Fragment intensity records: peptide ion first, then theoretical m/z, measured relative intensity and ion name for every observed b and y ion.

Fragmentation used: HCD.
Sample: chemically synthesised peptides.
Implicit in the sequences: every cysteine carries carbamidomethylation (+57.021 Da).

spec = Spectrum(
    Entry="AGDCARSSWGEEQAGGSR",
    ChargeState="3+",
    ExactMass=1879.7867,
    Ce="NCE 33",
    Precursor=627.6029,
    peaks={129.066: (16, "b2"), 175.119: (9, "y1"), 244.093: (9, "b3"), 262.151: (4, "y2"), 288.148: (2, "y6^2"), 319.172: (12, "y3"), 359.650: (1, "b7^2"), 376.194: (91, "y4"), 404.123: (2, "b4"), 447.231: (100, "y5"), 496.206: (2, "b9^2"), 524.717: (6, "b10^2"), 575.290: (60, "y6"), 589.238: (8, "b11^2"), 631.262: (10, "b6"), 653.759: (5, "b12^2"), 703.824: (8, "y13^2"), 704.332: (62, "y7"), 718.294: (7, "b7"), 739.343: (20, "y14^2"), 753.307: (2, "b14^2"), 805.326: (32, "b8"), 819.358: (23, "y15^2"), 833.375: (15, "y8"), 876.871: (19, "y16^2"), 890.396: (39, "y9"), 905.382: (18, "y17^2"), 991.405: (27, "b9"), 1048.427: (26, "b10"), 1076.476: (4, "y10"), 1177.469: (22, "b11"), 1306.512: (12, "b12")}
)

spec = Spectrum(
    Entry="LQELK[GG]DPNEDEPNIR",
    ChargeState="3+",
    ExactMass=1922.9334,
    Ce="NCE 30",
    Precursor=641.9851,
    peaks={175.119: (13, "y1"), 242.150: (61, "b2"), 250.153: (9, "y4^2"), 288.203: (5, "y2"), 371.193: (28, "b3"), 372.188: (4, "y6^2"), 402.246: (5, "y3"), 484.277: (9, "b4"), 499.299: (92, "y4"), 542.257: (36, "y9^2"), 591.293: (4, "b9^2"), 628.341: (41, "y5"), 713.328: (5, "b11^2"), 720.839: (24, "y11^2"), 743.368: (69, "y6"), 777.381: (14, "y12^2"), 841.441: (12, "b6"), 841.903: (15, "y13^2"), 872.411: (43, "y7"), 905.932: (5, "y14^2"), 986.454: (19, "y8"), 1083.506: (100, "y9"), 1198.533: (42, "y10")}
)

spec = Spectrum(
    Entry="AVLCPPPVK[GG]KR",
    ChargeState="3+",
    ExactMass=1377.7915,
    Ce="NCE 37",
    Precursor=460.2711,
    peaks={171.113: (23, "b2"), 175.119: (11, "y1"), 284.197: (4, "b3"), 303.214: (3, "y2"), 322.714: (1, "y4^2"), 371.240: (42, "y5^2"), 419.767: (100, "y6^2"), 468.293: (40, "y7^2"), 545.352: (10, "y3"), 548.308: (2, "y8^2"), 644.420: (9, "y4"), 741.473: (78, "y5"), 838.526: (64, "y6"), 935.578: (40, "y7")}
)

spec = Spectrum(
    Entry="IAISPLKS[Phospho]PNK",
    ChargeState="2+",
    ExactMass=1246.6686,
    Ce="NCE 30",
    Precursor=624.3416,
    peaks={147.113: (21, "y1"), 185.128: (100, "b2"), 261.156: (5, "y2"), 298.213: (35, "b3"), 358.208: (22, "y3"), 385.245: (37, "b4"), 432.223: (55, "y7^2"), 475.739: (57, "y8^2"), 525.207: (12, "y4"), 532.281: (28, "y9^2"), 567.800: (38, "y10^2"), 653.302: (12, "y5"), 723.476: (7, "b7"), 863.439: (79, "y7"), 890.475: (7, "b8"), 950.471: (64, "y8"), 1063.555: (29, "y9"), 1134.592: (12, "y10")}
)

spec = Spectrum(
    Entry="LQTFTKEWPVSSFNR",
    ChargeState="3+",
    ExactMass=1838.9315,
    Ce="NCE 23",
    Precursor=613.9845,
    peaks={242.150: (35, "b2"), 343.198: (4, "b3"), 403.711: (30, "y7^2"), 436.230: (3, "y3"), 496.751: (3, "y8^2"), 517.769: (7, "b8^2"), 523.262: (6, "y4"), 566.295: (14, "b9^2"), 610.294: (41, "y5"), 615.830: (5, "b10^2"), 625.320: (3, "y10^2"), 675.844: (6, "y11^2"), 709.363: (13, "y6"), 749.378: (14, "y12^2"), 799.902: (100, "y13^2"), 806.416: (31, "y7"), 848.451: (7, "b7"), 863.931: (4, "y14^2"), 992.495: (3, "y8"), 1034.531: (13, "b8")}
)

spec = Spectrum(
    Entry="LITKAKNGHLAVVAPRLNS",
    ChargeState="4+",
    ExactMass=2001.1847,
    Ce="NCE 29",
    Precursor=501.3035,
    peaks={106.050: (7, "y1"), 227.175: (12, "b2"), 293.669: (16, "y5^2"), 328.223: (3, "b3"), 329.188: (3, "y6^2"), 359.557: (2, "b10^3"), 383.236: (6, "b11^3"), 416.259: (5, "b12^3"), 449.282: (3, "b13^3"), 482.290: (9, "b9^2"), 489.278: (3, "y4"), 527.355: (1, "b5"), 538.832: (6, "b10^2"), 557.346: (2, "b16^3"), 574.351: (38, "b11^2"), 586.331: (100, "y5"), 592.680: (8, "y17^3"), 595.040: (2, "b17^3"), 623.885: (96, "b12^2"), 630.374: (5, "y18^3"), 633.055: (11, "b18^3"), 657.368: (33, "y6"), 673.419: (42, "b13^2"), 708.938: (5, "b14^2"), 738.426: (1, "y14^2"), 756.436: (14, "y7"), 773.944: (3, "y15^2"), 855.505: (3, "y8"), 926.542: (2, "y9")}
)

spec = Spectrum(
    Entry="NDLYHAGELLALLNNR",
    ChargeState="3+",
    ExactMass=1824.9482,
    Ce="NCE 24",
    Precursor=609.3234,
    peaks={230.077: (7, "b2"), 258.648: (4, "y4^2"), 289.162: (5, "y2"), 315.190: (18, "y5^2"), 343.161: (5, "b3"), 350.709: (12, "y6^2"), 386.175: (3, "b7^2"), 403.205: (56, "y3"), 407.251: (7, "y7^2"), 450.696: (5, "b8^2"), 507.238: (31, "b9^2"), 516.289: (100, "y4"), 563.780: (39, "b10^2"), 599.299: (49, "b11^2"), 629.373: (78, "y5"), 643.283: (2, "b5"), 655.841: (13, "b12^2"), 660.873: (4, "y12^2"), 700.410: (95, "y6"), 712.383: (2, "b13^2"), 714.321: (3, "b6"), 742.404: (9, "y13^2"), 771.342: (1, "b7"), 798.946: (11, "y14^2"), 813.494: (15, "y7"), 856.460: (4, "y15^2"), 900.385: (24, "b8"), 1013.469: (67, "b9"), 1126.553: (18, "b10"), 1197.590: (33, "b11"), 1310.674: (6, "b12")}
)

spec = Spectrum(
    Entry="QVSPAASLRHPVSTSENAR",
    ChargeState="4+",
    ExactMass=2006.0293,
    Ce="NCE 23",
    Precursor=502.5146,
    peaks={228.134: (5, "b2"), 246.156: (2, "y2"), 288.640: (5, "y5^2"), 360.199: (14, "y3"), 382.680: (2, "y7^2"), 415.235: (7, "b12^3"), 480.741: (16, "y9^2"), 489.242: (16, "y4"), 508.934: (5, "y14^3"), 524.288: (5, "b10^2"), 532.613: (7, "y15^3"), 564.964: (51, "y16^3"), 576.274: (12, "y5"), 587.967: (5, "b17^3"), 593.975: (100, "y17^3"), 626.998: (5, "y18^3"), 627.321: (9, "y11^2"), 677.321: (7, "y6"), 727.379: (5, "y13^2"), 762.898: (5, "y14^2"), 764.353: (47, "y7")}
)

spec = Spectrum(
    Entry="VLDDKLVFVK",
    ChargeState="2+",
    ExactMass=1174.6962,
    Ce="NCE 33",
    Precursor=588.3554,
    peaks={147.113: (100, "y1"), 213.160: (21, "b2"), 246.181: (42, "y2"), 328.187: (5, "b3"), 367.252: (4, "y6^2"), 393.250: (64, "y3"), 424.766: (19, "y7^2"), 465.768: (3, "b8^2"), 482.279: (21, "y8^2"), 492.318: (49, "y4"), 538.821: (44, "y9^2"), 571.309: (22, "b5"), 605.402: (13, "y5"), 684.393: (17, "b6"), 733.497: (13, "y6"), 783.461: (16, "b7"), 848.524: (16, "y7"), 930.529: (21, "b8"), 963.551: (61, "y8"), 1076.635: (14, "y9")}
)

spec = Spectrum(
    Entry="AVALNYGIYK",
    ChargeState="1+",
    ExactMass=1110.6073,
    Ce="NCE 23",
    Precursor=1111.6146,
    peaks={480.282: (95, "y4"), 632.340: (42, "b6"), 643.345: (64, "y5"), 689.362: (54, "b7"), 757.388: (84, "y6"), 802.446: (100, "b8"), 870.472: (40, "y7"), 941.509: (44, "y8"), 965.509: (60, "b9")}
)